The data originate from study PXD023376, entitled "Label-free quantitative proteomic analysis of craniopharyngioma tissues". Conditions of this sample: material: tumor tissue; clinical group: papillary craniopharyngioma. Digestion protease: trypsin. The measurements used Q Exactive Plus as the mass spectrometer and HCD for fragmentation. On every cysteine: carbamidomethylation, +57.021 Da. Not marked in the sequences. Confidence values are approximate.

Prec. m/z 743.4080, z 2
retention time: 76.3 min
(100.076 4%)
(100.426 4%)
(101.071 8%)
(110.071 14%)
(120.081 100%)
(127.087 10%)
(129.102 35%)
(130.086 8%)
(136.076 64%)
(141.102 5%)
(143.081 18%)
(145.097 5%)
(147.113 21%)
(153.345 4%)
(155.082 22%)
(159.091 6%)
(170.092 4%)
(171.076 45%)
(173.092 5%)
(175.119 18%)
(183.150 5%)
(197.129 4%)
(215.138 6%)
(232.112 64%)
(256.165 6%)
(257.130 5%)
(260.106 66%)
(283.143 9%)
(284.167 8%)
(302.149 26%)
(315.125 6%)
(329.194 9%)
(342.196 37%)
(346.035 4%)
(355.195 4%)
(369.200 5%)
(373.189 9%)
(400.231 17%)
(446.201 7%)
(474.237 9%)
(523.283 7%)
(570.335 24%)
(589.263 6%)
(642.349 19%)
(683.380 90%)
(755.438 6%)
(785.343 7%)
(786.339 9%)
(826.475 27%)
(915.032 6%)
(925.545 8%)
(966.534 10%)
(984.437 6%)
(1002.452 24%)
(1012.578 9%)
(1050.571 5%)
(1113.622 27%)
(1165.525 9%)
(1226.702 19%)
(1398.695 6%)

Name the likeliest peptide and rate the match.
CVLTSVAISSALHK (confidence 99%)

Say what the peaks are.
{"260.106": "b2", "232.112": "a2", "129.102": "y1-H2O", "826.475": "y8", "1113.622": "y11", "147.113": "y1", "1226.702": "y12", "642.349": "y6", "110.071": "imm H", "373.189": "b3", "1012.578": "y10", "474.237": "b4", "284.167": "y2", "925.545": "y9", "130.086": "y1-NH3", "755.438": "y7"}